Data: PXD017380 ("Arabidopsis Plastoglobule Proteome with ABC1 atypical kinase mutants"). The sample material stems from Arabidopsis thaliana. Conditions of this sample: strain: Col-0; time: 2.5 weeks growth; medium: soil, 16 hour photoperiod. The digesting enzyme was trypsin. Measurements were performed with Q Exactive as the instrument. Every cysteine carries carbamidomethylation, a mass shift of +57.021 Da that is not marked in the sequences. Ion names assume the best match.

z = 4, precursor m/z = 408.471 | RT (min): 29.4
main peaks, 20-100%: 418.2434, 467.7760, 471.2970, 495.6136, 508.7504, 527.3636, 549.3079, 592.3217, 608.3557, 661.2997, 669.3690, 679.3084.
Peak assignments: [(418.2434, "y7^2+"), (467.7760, "y8^2+"), (471.2970, "y4"), (549.3079, "y9^2+"), (608.3557, "y5"), (679.3084, "b5-H2O")]
Leading candidate: EEFKYVNIHQVPK (high, 90%)
PTMs: none
Organism: Arabidopsis thaliana
Precursor neutral mass: 1629.855 Da